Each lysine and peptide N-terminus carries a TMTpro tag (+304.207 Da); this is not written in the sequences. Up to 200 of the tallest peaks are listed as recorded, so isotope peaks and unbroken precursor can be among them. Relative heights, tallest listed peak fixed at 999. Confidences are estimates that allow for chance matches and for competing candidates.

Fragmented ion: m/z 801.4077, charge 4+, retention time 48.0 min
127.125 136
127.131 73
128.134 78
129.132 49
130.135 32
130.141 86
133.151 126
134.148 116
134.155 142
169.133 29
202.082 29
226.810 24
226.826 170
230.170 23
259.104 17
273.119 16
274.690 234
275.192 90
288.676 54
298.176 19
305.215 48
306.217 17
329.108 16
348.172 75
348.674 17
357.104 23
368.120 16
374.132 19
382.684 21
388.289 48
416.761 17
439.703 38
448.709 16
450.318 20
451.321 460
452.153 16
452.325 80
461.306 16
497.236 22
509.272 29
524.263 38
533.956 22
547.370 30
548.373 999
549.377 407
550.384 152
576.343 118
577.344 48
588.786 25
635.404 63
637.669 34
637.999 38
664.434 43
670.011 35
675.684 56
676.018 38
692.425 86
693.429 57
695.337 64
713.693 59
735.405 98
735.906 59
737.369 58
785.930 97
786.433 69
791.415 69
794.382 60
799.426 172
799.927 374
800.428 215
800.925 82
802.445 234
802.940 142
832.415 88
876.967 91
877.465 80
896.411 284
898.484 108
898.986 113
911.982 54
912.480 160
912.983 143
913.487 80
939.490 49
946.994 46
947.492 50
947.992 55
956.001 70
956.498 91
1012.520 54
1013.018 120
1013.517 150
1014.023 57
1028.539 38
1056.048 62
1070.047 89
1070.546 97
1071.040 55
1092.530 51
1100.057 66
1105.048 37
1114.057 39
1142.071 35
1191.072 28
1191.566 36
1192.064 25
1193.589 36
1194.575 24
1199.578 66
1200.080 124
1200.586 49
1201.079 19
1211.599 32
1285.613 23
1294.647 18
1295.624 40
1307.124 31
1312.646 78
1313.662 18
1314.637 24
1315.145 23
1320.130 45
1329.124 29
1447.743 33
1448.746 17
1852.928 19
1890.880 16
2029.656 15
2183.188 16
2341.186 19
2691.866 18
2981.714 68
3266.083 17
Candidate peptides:
1) RDVRPPAGWEEPGASNNSGDNGSPK (strong, 90%)
Molecular formula: C123[13C]14H214N38[15N]4O46
Error: -1.0 ppm
Share of listed intensity explained: 44%
Bond coverage: 8 of 24
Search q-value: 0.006
Precursor neutral mass: 3201.602 Da
Order taken from the database: R1-D2, V3-E11, P12-A14, S15-N16, N17-N21
Annotation:
- tag reporter, 127.125
- tag reporter, 127.131
- tag reporter, 128.134
- tag reporter, 129.132
- tag reporter, 130.135
- tag reporter, 130.141
- tag reporter, 133.151
- tag reporter, 134.148
- tag reporter, 134.155
- int NSG, 259.104
- int ASN, 273.119
- y2(2+), 274.690
- y2(2+) isotope, 275.192
- b2(2+), 288.676
- intact tag, 305.215
- intact tag isotope, 306.217
- int NSGD, 374.132
- y1, 451.321
- y1 isotope, 452.325
- y2, 548.373
- y2 isotope, 549.377
- y2 2nd isotope, 550.384
- b2, 576.343
- b2 isotope, 577.344
- y3, 635.404
- y4, 692.425
- y4 isotope, 693.429
- y14-H2O(2+), 794.382
- b11(2+), 799.426
- b14(2+), 911.982
- b16(2+), 1012.520
- b16(2+) isotope, 1013.018
- b16(2+) 2nd isotope, 1013.517
- b16(2+) 3rd isotope, 1014.023

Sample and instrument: Digestion was done with trypsin. For these measurements the instrument was Orbitrap Fusion Lumos.